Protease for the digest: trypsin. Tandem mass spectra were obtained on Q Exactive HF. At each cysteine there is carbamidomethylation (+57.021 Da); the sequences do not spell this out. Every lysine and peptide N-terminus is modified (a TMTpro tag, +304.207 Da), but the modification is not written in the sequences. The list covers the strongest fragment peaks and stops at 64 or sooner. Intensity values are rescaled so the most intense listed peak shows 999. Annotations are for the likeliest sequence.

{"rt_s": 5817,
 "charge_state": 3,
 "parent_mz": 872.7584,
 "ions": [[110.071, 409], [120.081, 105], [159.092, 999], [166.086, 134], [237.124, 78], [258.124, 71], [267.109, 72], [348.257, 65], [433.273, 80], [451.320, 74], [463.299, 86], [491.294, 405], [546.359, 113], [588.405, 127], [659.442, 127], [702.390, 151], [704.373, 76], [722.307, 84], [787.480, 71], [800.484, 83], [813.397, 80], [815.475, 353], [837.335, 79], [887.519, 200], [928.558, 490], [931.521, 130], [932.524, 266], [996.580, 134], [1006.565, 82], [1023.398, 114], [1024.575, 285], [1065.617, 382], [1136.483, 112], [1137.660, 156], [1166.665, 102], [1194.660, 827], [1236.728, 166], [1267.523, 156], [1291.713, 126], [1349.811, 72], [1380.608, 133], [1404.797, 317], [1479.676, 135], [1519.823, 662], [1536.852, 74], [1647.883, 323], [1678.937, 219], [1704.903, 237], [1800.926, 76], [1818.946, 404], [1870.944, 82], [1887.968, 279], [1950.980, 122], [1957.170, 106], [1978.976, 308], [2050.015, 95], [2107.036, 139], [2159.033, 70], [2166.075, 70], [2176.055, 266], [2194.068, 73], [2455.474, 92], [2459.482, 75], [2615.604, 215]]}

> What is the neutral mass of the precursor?
The neutral mass is 2615.253 Da, from (m/z − 1.00728) × 3.

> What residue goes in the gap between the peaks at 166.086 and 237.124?
A residue mass of 71.037, that of alanine (A), matches the observed gap of 71.038.

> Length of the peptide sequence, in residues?
A total of 20 residues.

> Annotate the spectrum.
y1 (166.086), y2 (237.124), b1 (491.294), b3 (702.390), b4 (815.475), b5 (928.558), b6 (1065.617), b7 (1194.660), b8 (1291.713), b9 (1404.797), b10 (1519.823), b11 (1647.883), b12 (1704.903), b13 (1818.946), b14 (1978.976), b15 (2050.015), b16 (2107.036), b17 (2194.068), b13-H2O (1800.926), b17-H2O (2176.055), a1 (463.299), a4 (787.480), a7 (1166.665), a14 (1950.980), a17 (2166.075), WA internal (258.124), HE internal (267.109), PNLIHE internal (704.373), imm(H) (110.071), imm(F) (120.081), imm(W) (159.092)

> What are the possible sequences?
WPNLIHEPLDQGNCAGSWAF
Match confidence: 99%
Runners-up: none found

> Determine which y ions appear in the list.
y1 and y2.

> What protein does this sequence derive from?
Tubulointerstitial nephritis antigen-like (Tinagl1, Q9EQT5), residues 212 to 231.